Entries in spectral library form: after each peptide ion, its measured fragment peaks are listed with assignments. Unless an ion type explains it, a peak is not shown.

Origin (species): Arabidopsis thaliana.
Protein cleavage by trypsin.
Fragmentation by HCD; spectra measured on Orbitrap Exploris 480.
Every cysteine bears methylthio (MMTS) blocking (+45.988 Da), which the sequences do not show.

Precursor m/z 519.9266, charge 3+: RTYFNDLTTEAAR
120.0811[649] immonium F
136.0760[160] immonium Y
158.0928[68] y1-NH3
175.1193[183] y1
317.1941[217] y3
399.1837[57] b6 2+
421.2203[257] b3
446.2355[221] y4
547.2850[423] y5
568.2895[193] b4
648.3327[681] y6
682.3318[126] b5
780.3337[111] b6-NH3
797.3596[999] b6
910.4425[77] b7
Match probability: 0.99

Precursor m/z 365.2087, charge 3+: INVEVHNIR
175.1194[306] y1
186.1242[845] internal NV-CO
200.1400[47] a2
201.1240[199] internal VE-CO
211.1080[63] b2-NH3
214.1192[250] internal NV
228.1349[82] b2
229.1189[161] internal VE
252.1097[48] internal HN
270.1569[422] y4 2+
288.2043[93] y2
319.6911[257] y5 2+
343.1616[113] internal NVE
375.2071[305] y6-H2O 2+
384.2130[112] y6 2+
402.2466[380] y3
433.7469[184] y7 2+
482.2545[180] y8-NH3 2+
490.7680[56] y8 2+
522.2776[72] y4-NH3
539.3060[740] y4
638.3744[632] y5
749.4063[98] y6-H2O
767.4175[999] y6
Match probability: 0.99

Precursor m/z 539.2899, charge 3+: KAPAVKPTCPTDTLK
129.1026[999] y1-H2O
130.0866[60] y1-NH3
147.1132[99] y1
182.1293[27] b2-H2O
183.1133[40] b2-NH3
200.1400[55] b2
240.1351[42] internal APA
260.1981[16] y2
268.1664[141] internal PAV
314.1353[16] internal PTD
337.6902[32] y6 2+
339.2025[31] internal APAV
361.2455[39] y3
396.2616[41] internal PAVK
415.1849[15] internal PTDT
467.2993[23] b5
472.9139[54] y13 3+
511.2404[45] y9 2+
575.2842[36] y10 2+
577.3206[17] y5
660.3398[20] y12 2+
661.2329[22] internal PTCPTD
674.3737[121] y6
708.8666[118] y13 2+
744.3876[26] y14 2+
823.3714[68] y7
924.4187[55] y8
1003.4615[42] y9-H2O
1021.4723[317] y9
1149.5652[43] y10
Match probability: 0.99